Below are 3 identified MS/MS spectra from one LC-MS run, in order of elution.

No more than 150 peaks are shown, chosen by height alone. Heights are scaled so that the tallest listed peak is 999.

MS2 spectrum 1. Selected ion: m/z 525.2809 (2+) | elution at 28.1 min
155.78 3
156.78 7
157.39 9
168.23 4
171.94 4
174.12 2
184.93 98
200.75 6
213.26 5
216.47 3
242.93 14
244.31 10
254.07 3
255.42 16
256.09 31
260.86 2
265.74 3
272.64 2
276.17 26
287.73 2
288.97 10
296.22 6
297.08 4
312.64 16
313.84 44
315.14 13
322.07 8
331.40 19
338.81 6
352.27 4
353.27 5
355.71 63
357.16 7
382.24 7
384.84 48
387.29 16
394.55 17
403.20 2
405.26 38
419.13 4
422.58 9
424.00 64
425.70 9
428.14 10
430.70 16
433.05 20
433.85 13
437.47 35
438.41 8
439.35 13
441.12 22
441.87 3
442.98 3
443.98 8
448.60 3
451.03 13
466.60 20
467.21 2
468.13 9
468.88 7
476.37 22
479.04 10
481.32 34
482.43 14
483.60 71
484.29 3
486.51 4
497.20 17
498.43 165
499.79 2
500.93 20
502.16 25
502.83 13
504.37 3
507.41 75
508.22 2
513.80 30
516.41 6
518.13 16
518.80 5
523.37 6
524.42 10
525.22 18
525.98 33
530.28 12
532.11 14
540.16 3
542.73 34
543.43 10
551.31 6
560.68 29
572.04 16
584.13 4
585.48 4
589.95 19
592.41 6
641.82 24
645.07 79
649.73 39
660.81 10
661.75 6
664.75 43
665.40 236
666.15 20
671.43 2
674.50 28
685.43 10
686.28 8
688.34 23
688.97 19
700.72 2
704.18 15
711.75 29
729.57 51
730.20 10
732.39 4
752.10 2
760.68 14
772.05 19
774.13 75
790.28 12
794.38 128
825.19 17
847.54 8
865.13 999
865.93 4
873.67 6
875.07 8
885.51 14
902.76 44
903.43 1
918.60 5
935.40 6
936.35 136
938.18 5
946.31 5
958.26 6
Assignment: IAAEFLEEK
Confidence: 0.99
Intensity explained: 47% | Neutral mass: 1048.547 Da
Annotation: y2 276.17, y5 665.40, y6 794.38, y7 865.13, y8 936.35, b2 184.93, b3 256.09, b6 645.07, b7 774.13

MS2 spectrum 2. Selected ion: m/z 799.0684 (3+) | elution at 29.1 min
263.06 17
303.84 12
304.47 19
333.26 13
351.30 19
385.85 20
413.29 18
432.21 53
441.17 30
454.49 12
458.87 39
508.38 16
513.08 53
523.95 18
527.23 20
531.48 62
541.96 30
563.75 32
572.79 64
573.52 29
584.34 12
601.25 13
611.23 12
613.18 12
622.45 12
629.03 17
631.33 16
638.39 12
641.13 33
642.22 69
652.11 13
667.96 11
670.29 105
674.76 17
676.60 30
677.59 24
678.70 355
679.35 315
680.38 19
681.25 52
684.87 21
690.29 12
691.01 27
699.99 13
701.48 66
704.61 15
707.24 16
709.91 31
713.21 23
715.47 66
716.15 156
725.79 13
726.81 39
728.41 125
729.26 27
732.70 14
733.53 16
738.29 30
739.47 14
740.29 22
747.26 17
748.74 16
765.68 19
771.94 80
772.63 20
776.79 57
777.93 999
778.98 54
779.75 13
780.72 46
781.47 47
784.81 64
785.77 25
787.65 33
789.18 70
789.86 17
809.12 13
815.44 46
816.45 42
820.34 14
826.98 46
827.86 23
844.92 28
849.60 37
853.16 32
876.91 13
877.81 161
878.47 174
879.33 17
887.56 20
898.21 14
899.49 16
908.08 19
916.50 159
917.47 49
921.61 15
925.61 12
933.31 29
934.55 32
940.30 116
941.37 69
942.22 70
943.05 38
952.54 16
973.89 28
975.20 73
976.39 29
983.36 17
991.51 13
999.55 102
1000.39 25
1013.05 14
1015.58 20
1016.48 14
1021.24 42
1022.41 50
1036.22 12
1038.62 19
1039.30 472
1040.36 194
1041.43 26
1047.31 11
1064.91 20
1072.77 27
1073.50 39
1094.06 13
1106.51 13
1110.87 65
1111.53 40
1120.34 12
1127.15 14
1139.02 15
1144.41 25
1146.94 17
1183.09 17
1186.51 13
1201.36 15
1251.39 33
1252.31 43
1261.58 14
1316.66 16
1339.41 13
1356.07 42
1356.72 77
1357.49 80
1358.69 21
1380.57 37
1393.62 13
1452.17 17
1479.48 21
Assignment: SYM(ox)DKGELVPDEVTNGIVKER
Confidence: 0.99
Intensity explained: 37% | Neutral mass: 2394.183 Da
Annotation: y3 432.21, y6 701.48, y7 815.44, y8 916.50, y9 1015.58, y10(2+) 572.79, y12 1356.72, y12(2+) 678.70, y13(2+) 728.41, y15(2+) 849.60, y16(2+) 877.81, y17(2+) 942.22, y18(2+) 999.55, y19(3+) 716.15, b4 513.08, b5 641.13, b8 940.30, b9 1039.30, b11 1251.39, b12 1380.57, b12(2+) 691.01, b13(2+) 740.29, b6-17 681.25, b9-17 1022.41, y8 13C 917.47, b8 13C 941.37, y9 13C 1016.48, b9 13C 1040.36

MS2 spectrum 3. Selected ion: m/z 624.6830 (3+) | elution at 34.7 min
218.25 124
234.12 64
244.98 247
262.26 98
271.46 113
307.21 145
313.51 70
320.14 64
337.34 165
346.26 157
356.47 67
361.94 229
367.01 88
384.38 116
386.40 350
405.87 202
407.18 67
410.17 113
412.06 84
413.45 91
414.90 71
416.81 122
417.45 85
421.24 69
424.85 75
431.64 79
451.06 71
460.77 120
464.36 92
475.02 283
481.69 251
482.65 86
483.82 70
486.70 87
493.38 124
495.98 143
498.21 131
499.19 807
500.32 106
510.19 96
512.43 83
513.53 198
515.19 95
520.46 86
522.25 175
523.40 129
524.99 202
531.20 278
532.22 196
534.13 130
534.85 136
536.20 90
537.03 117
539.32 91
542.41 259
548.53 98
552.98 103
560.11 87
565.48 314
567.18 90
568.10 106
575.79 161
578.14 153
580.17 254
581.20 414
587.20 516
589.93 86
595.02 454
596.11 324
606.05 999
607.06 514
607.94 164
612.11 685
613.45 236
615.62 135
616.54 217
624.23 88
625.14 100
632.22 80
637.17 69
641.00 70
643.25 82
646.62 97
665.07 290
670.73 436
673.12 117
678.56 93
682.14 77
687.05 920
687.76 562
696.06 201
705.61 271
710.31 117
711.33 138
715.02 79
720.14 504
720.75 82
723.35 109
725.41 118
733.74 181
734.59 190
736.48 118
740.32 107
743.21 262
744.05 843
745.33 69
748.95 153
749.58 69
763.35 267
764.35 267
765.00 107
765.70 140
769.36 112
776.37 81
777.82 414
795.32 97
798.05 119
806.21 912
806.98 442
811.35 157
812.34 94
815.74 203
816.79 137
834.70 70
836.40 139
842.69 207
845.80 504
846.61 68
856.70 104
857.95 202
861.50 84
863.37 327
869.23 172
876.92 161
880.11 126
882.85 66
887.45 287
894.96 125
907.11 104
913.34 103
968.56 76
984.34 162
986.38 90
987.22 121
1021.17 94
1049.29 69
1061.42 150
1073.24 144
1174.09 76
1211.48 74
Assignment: LSM(ox)DSAQKIAAQILPAAK
Confidence: 0.99
Intensity explained: 22% | Neutral mass: 1871.027 Da
Annotation: y2 218.25, y4 386.40, y5 499.19, y6 612.11, y7 740.32, y8 811.35, y10(2+) 498.21, y14(2+) 705.61, y16(2+) 836.40, y17(2+) 880.11, y17(3+) 587.20, b10 1061.42, b10(2+) 531.20, b13(2+) 687.05, b14(2+) 744.05, b17(2+) 863.37, a3 320.14, y5 13C 500.32, y8 13C 812.34

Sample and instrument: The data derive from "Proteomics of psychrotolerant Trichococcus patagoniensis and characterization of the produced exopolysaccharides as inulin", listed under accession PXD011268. Organism(s): Trichococcus patagoniensis. Recorded for this sample: strain: DSM 18806T; material: cells; treatment: growth at 30 °C; extract: French press lysate, in-gel tryptic digest; fraction: gel slice c. Digestion enzyme: trypsin. The peptide ions were fragmented by CID; the mass spectrometer was LTQ Orbitrap. Expect fragment mass errors of up to 0.5 m/z.